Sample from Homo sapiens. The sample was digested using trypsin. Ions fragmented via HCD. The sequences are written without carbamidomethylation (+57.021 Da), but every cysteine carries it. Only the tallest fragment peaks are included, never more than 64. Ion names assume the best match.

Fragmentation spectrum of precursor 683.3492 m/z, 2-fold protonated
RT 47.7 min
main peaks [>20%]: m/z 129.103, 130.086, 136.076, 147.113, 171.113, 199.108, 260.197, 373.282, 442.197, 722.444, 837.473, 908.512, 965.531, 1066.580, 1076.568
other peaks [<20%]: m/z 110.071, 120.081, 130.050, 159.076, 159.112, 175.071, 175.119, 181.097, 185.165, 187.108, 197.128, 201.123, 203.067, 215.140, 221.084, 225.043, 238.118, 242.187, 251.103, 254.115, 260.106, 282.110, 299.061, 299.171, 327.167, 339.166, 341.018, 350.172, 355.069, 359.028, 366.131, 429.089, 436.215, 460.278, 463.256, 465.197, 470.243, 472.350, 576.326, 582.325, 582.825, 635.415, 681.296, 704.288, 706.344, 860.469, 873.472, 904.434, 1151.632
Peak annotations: {"y1+ +K": 147.113, "y2+ +I": 260.197, "y3+ +I": 373.282, "y4+ +V": 472.350, "y5+ +Y": 635.415, "y6+ +S": 722.444, "y7+ +N[Deamidated]": 837.473, "y8+ +A": 908.512, "y9+ +G": 965.531, "y10+ +T": 1066.580, "y11++ +P": 582.325, "b2+ +DS": 203.067, "y1-H2O+": 129.103, "y1-NH3+": 130.086, "y2-H2O+": 242.187, "b3-H2O+": 282.110, "a2+": 175.071, "int. TG": 159.076, "int. PT-CO": 171.113, "int. PT-H2O": 181.097, "int. PT": 199.108, "int. SY": 251.103, "int. PTGA": 327.167, "int. SYV": 350.172, "int. N[Deamidated]SY": 366.131, "int. PTGAN[Deamidated]": 442.197, "int. SYVI": 463.256, "int. N[Deamidated]SYV": 465.197, "Y immonium": 136.076, "y11++ isotope": 582.825}
Possible identities:
#1 DSPTGAN[Deamidated]SYVIIK 99%
Monoisotopic mass: 1364.6824 Da; Intensity explained: 71%; Bond coverage: 11 of 12; Taxon: Homo sapiens; Residues the ladder does not order: D1-S2